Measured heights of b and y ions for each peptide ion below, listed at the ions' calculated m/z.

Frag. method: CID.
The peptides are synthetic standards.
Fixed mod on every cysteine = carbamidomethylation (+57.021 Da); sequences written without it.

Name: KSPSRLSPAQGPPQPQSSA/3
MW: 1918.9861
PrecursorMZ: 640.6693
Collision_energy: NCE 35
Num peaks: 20
264.119 2 y3
313.187 1 b3
378.722 2 b7++
462.767 2 b9++
489.230 24 y5
526.796 5 b10++
555.307 7 b11++
556.320 1 b5
617.289 2 y6
652.359 2 b13++
716.389 100 b14++
764.915 2 b15++
811.394 2 y8
828.944 27 b16++
852.937 2 y17++
853.489 2 b8
868.416 3 y9
872.460 15 b17++
896.453 8 y18++
915.977 2 b18++

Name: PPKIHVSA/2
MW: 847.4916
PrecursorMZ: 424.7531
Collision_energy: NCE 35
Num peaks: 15
177.087 16 y2
195.113 2 b2
276.155 6 y3
287.179 3 b5++
323.208 20 b3
327.700 6 y6++
336.713 100 b6++
376.227 32 y7++
380.229 65 b7++
413.214 4 y4
526.298 3 y5
573.351 18 b5
654.393 6 y6
672.419 24 b6
751.446 25 y7

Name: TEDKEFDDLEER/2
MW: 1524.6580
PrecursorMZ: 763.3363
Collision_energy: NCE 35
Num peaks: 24
231.098 2 b2
304.162 14 y2
346.124 8 b3
433.204 7 y3
474.219 7 b4
546.288 41 y4
547.238 8 b9++
590.778 41 y9++
603.262 30 b5
648.291 100 y10++
661.315 66 y5
676.280 1 b11++
712.812 4 y11++
750.330 11 b6
776.342 28 y6
865.357 38 b7
923.411 89 y7
980.384 20 b8
1052.453 78 y8
1093.468 4 b9
1180.548 7 y9
1222.511 8 b10
1295.575 10 y10
1351.554 6 b11

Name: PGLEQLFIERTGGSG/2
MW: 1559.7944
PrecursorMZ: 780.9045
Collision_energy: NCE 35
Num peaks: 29
268.166 5 b3
378.162 4 y5
397.208 24 b4
462.233 1 y9++
518.775 1 y10++
525.267 15 b5
534.263 37 y6
592.327 9 b10++
638.351 25 b6
642.851 5 b11++
647.325 2 y12++
663.306 52 y7
671.362 8 b12++
699.872 6 b13++
703.867 1 y13++
732.378 3 y14++
743.388 27 b14++
776.390 4 y8
785.419 5 b7
898.503 16 b8
923.458 100 y9
1027.546 14 b9
1036.542 45 y10
1164.601 34 y11
1183.647 14 b10
1284.695 2 b11
1293.643 12 y12
1406.727 3 y13
1463.749 4 y14

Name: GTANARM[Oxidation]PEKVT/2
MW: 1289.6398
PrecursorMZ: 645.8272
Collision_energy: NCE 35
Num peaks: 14
347.229 4 y3
415.194 1 b5
472.716 8 b9++
531.274 4 y9++
536.764 20 b10++
566.793 8 y10++
571.295 6 b6
573.324 1 y5
586.298 100 b11++
718.330 11 b7
720.360 2 y6
876.461 1 y7
944.425 24 b9
1072.520 4 b10

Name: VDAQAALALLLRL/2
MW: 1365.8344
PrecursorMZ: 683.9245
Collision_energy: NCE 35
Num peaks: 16
288.203 5 y2
401.287 6 y3
485.235 2 b5
514.371 6 y4
556.273 3 b6
618.377 100 b12++
627.455 8 y5
669.357 2 b7
698.492 6 y6
740.394 4 b8
811.576 6 y7
853.478 5 b9
882.614 4 y8
953.651 3 y9
966.562 6 b10
1079.646 8 b11

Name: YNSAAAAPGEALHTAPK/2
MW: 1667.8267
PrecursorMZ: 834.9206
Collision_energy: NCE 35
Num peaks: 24
278.114 1 b2
365.146 1 b3
416.250 1 y4
462.251 2 y9++
507.220 2 b5
553.309 2 y5
578.257 3 b6
617.333 1 y13++
649.294 9 b7
652.852 2 y14++
666.393 1 y6
696.367 4 y15++
737.430 4 y7
923.495 2 y9
932.411 1 b10
1003.448 2 b11
1020.547 100 y10
1091.584 28 y11
1116.532 1 b12
1162.621 16 y12
1233.659 7 y13
1253.591 3 b13
1354.639 3 b14
1425.676 7 b15